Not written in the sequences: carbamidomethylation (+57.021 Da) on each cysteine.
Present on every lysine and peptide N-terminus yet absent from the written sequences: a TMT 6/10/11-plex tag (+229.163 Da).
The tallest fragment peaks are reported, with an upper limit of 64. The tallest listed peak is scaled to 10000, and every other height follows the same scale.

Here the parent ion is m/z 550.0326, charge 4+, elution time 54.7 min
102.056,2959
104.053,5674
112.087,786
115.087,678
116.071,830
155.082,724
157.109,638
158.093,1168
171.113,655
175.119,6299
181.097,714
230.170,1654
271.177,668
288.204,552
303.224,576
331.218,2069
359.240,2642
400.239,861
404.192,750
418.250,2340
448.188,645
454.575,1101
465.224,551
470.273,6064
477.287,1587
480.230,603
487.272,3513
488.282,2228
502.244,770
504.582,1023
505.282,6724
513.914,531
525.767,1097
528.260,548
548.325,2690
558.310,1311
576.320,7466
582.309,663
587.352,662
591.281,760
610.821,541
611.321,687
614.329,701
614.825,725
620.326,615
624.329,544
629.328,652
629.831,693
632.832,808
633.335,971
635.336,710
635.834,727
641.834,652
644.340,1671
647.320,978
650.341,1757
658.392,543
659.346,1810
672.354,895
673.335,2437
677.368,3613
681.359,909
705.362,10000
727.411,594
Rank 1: unknown

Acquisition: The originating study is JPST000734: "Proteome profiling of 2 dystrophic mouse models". Species: Mus musculus. Conditions of this sample: strain: C57BL/6 background; material: tibialis anterior muscle; health: mixed: healthy and Duchenne muscular dystrophy models; multiplexed genotypes: wild type, mdx, mdx52 (3 mice each); fraction: IEF fraction 47. The digesting enzyme was trypsin. Fragmentation by HCD; spectra measured on Q Exactive.